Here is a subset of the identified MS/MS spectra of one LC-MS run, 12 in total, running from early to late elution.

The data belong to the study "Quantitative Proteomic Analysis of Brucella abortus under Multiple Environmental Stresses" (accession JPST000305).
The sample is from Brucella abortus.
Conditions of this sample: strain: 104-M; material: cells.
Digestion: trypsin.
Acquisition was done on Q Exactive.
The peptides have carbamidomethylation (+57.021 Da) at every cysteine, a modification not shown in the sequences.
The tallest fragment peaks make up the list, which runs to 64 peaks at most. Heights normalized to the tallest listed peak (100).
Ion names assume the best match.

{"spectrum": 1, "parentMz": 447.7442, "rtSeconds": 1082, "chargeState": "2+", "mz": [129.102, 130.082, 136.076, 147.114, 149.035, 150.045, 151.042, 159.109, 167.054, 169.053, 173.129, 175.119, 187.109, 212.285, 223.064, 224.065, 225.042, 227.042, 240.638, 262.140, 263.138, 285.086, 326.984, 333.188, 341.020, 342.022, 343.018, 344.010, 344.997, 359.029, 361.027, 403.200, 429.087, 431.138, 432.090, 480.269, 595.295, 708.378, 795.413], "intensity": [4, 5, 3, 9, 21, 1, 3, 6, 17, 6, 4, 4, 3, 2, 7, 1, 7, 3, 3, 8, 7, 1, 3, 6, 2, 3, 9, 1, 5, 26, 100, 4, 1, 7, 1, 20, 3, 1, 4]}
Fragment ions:
175.119	y1 +R
480.269	y4 +PHA
240.638	y4++
595.295	y5 +D
708.378	y6 +I
795.413	y7 +S
187.109	b2 +VS
Candidate: VSIDPHAR
Confidence: 0.90

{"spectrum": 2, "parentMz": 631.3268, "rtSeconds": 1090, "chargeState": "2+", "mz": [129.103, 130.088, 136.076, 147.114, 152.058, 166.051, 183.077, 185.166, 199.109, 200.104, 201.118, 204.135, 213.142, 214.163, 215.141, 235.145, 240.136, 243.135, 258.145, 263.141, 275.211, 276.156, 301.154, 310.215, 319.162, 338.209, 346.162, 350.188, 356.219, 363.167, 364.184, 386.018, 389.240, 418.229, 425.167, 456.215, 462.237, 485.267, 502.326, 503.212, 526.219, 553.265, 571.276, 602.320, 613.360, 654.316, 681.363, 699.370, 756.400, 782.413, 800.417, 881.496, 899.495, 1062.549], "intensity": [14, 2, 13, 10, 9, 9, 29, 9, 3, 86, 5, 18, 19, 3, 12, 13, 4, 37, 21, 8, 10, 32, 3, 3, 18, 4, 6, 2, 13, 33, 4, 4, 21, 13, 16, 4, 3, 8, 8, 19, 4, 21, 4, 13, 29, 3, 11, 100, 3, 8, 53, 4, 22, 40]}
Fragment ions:
147.114	y1 +K
275.211	y2 +K
602.320	y5 +PDD
699.370	y6 +P
350.188	y6++
800.417	y7 +T
899.495	y8 +V
1062.549	y9 +Y
200.104	b2 +AQ
363.167	b3 +Y
462.237	b4 +V
129.103	y1-H2O
130.088	y1-NH3
681.363	y6-H2O
782.413	y7-H2O
183.077	b2-NH3
199.109	int(TP)
235.145	int(YV-CO)
263.141	int(YV)
425.167	int(PPDD)
456.215	int(PDDK)
553.265	int(PPDDK)
136.076	immonium Y
Candidate: AQYVTPPDDKK
Confidence: 0.99

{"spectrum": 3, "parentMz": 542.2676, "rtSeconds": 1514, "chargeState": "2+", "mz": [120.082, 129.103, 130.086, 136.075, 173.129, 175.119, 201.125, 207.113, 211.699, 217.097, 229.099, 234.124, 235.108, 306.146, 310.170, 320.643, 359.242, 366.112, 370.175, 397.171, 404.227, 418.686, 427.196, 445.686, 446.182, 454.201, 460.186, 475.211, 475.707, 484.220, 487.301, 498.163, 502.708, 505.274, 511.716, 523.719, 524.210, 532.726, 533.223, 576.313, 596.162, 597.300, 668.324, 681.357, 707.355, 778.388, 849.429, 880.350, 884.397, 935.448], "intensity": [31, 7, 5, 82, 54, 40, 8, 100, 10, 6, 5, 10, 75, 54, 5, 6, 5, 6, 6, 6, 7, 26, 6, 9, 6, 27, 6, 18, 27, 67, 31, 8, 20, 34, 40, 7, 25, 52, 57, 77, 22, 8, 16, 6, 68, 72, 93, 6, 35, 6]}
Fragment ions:
175.119	y1 +R
404.227	y4 +SAA
505.274	y5 +T
576.313	y6 +A
707.355	y7 +M
778.388	y8 +A
849.429	y9 +A
235.108	b2 +AY
306.146	b3 +A
217.097	b2-H2O
207.113	a2
136.075	immonium Y
Candidate: AYAAMATSAAR
Confidence: 0.99

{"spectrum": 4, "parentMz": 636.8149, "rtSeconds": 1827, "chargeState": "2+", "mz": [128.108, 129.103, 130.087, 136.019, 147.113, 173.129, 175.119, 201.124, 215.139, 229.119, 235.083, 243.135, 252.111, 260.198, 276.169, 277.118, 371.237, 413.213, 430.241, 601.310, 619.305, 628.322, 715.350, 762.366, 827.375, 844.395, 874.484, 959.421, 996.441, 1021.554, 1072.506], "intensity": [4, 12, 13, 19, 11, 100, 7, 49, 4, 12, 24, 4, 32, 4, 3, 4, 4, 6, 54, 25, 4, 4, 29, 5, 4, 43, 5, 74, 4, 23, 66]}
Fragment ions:
175.119	y1 +R
276.169	y2 +T
430.241	y4 +PG
601.310	y6 +GN
715.350	y7 +N
844.395	y8 +E
959.421	y9 +D
1072.506	y10 +L
201.124	b2 +SI
413.213	y4-NH3
827.375	y8-NH3
173.129	a2
229.119	int(LD)
Candidate: SILDENGNPGTR
Confidence: 0.99

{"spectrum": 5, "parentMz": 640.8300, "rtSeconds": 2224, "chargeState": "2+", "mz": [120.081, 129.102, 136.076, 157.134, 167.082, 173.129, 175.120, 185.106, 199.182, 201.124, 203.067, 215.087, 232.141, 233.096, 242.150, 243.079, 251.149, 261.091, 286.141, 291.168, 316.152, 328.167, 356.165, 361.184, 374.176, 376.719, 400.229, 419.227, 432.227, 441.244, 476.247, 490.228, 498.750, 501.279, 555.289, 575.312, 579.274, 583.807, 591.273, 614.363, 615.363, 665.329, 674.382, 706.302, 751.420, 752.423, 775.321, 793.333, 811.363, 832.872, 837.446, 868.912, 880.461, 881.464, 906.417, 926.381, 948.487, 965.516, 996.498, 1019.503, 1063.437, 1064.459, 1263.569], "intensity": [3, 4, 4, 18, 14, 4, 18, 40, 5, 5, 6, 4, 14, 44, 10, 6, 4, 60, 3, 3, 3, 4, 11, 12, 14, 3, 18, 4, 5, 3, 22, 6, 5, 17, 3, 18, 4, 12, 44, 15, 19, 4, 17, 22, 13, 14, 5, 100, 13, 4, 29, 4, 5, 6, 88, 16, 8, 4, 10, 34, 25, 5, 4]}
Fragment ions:
291.168	y3 +GSK
419.227	y5 +GA
476.247	y6 +G
575.312	y7 +V
674.382	y8 +V
837.446	y9 +Y
965.516	y10 +Q
203.067	b2 +SD
316.152	b3 +I
129.102	y1-H2O
948.487	y10-NH3
136.076	immonium Y
Candidate: SDIQYVVGGAGSK
Confidence: 0.90
Likely co-fragmented peptide: LGLDEHLTPQR, charge 2, m/z 639.85; its peaks: y1 175.120, y3 400.229, y4 501.279, y5 614.363, b6 665.329, y6 751.420, y7 880.461

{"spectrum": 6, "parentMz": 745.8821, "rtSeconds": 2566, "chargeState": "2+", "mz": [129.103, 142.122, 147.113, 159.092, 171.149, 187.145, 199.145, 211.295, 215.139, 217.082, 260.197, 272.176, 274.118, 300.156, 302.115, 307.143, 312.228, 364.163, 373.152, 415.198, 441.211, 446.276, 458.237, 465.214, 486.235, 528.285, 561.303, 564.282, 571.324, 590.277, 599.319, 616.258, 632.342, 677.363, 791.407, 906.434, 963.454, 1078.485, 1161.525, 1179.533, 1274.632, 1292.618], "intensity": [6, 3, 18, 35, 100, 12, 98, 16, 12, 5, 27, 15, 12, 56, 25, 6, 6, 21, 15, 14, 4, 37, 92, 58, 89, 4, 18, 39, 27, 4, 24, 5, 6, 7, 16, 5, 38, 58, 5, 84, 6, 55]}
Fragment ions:
147.113	y1 +K
307.143	y2 +C
364.163	y3 +G
465.214	y4 +T
564.282	y5 +V
677.363	y6 +I
791.407	y7 +N
906.434	y8 +D
963.454	y9 +G
1078.485	y10 +D
1179.533	y11 +T
590.277	y11++
1292.618	y12 +L
199.145	b2 +VV
312.228	b3 +L
129.103	y1-H2O
1161.525	y11-H2O
171.149	a2
187.145	int(LT-CO)
215.139	int(LT)
217.082	int(TD)
Candidate: VVLTDGDNIVTGCK
Confidence: 0.99

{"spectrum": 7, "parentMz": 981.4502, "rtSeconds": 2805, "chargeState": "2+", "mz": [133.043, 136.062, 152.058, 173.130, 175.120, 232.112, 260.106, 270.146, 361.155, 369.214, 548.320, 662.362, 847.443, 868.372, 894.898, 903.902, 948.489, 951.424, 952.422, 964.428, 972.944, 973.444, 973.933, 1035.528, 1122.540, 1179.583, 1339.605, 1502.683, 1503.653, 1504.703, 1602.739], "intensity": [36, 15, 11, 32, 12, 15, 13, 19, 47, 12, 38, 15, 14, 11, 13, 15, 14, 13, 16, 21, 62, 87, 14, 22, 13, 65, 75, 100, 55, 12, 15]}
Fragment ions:
175.120	y1 +R
548.320	y4 +PLY
662.362	y5 +N
847.443	y7 +GQ
948.489	y8 +T
1035.528	y9 +S
1122.540	y10 +S
1179.583	y11 +G
1339.605	y12 +C
1502.683	y13 +Y
361.155	b3 +SIC
173.130	a2
972.944	p-NH3++
232.112	int(CV-CO)
260.106	int(CV)
133.043	immonium C(cam)
973.444	p-NH3++ iso1
Candidate: SICVYCGSSTGQNPLYR
Confidence: 0.99

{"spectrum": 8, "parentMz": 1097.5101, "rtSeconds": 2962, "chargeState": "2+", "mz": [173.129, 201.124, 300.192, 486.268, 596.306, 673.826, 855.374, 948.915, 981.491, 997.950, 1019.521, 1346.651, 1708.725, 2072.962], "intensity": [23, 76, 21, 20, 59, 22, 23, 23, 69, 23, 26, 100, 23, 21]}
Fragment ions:
596.306	y6
981.491	y10
1346.651	y13 +PMH
673.826	y13++
1708.725	y16 +SCD
201.124	b2 +TV
300.192	b3 +V
486.268	b4 +W
173.129	a2
Candidate: TVVWSCDPMHGNTITAGGYK
Confidence: 0.90

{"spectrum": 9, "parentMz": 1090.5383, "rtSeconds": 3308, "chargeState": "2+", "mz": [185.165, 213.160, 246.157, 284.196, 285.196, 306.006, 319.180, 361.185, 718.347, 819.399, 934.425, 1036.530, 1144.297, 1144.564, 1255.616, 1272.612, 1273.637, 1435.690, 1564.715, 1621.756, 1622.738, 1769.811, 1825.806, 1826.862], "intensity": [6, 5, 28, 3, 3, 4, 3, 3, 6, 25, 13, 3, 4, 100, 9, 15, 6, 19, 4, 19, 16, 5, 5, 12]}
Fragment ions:
246.157	y2 +AR
361.185	y3 +D
718.347	y7
819.399	y8 +T
934.425	y9 +D
1144.564	y11 +PL
1272.612	y12 +Q
1435.690	y13 +Y
1564.715	y14 +E
1621.756	y15 +G
1825.806	y17 +GF
213.160	b2 +LV
284.196	b3 +A
1036.530	b10
1255.616	y12-NH3
185.165	a2
Candidate: LVAAGFGEYQPLDTANTADAR
Confidence: 0.99

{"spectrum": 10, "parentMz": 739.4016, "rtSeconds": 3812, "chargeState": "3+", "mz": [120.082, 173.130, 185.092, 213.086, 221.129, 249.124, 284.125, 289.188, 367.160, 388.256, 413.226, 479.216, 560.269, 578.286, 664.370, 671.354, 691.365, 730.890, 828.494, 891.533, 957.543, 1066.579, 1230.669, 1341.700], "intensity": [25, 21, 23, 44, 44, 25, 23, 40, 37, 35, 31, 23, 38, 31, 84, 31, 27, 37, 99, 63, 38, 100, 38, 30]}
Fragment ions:
289.188	y3 +AAK
388.256	y4 +V
828.494	y9
957.543	y10 +E
1341.700	y14
671.354	y14++
249.124	b2 +TF
479.216	b4 +TE
578.286	b5 +V
691.365	b6 +I
560.269	b5-H2O
221.129	a2
185.092	int(PD-CO)
213.086	int(PD)
284.125	int(APD)
120.082	immonium F
Candidate: TFTEVIIAPDATEGAQAIVAAK
Confidence: 0.90

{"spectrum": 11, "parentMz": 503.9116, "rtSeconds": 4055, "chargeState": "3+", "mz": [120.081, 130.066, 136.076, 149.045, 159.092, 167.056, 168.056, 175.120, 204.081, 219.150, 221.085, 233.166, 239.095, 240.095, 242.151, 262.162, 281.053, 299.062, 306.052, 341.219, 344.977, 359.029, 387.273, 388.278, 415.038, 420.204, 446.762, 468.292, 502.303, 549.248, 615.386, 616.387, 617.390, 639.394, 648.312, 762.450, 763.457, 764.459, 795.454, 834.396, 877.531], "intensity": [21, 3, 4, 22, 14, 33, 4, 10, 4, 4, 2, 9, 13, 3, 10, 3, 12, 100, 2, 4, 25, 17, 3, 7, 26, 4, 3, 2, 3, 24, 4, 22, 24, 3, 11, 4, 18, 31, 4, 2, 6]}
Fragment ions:
175.120	y1 +R
420.204	y3 +NM
549.248	y4 +E
648.312	y5 +V
834.396	y6 +W
219.150	a2
120.081	immonium F
159.092	immonium W
Candidate: VFDSLNWVENMR
Confidence: 0.90

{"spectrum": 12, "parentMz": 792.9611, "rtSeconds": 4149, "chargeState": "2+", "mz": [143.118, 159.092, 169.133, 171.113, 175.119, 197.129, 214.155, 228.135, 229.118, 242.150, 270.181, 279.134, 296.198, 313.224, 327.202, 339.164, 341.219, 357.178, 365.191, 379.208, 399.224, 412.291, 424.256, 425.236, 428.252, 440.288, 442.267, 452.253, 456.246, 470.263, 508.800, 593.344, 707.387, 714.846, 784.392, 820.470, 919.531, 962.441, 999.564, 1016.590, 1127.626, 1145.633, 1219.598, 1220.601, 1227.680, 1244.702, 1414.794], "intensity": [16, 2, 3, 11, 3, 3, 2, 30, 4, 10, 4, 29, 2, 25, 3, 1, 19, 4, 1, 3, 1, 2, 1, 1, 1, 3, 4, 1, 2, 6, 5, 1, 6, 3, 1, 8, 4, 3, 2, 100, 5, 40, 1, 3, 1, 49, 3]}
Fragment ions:
175.119	y1 +R
379.208	y3 +GF
593.344	y5 +TL
707.387	y6 +N
820.470	y7 +I
919.531	y8 +V
1016.590	y9 +P
508.800	y9++
1145.633	y10 +E
1244.702	y11 +V
171.113	b2 +VA
228.135	b3 +G
341.219	b4 +I
440.288	b5 +V
999.564	y9-NH3
1127.626	y10-H2O
1227.680	y11-NH3
143.118	a2
313.224	a4
412.291	a5
169.133	int(PV-CO)
197.129	int(PV)
229.118	int(VE)
242.150	int(AGI)
270.181	int(GIV)
327.202	int(VIN)
399.224	int(GIVE)
424.256	int(PVIN)
428.252	int(VINT)
442.267	int(INTL)
Candidate: VAGIVEPVINTLGFR
Confidence: 0.99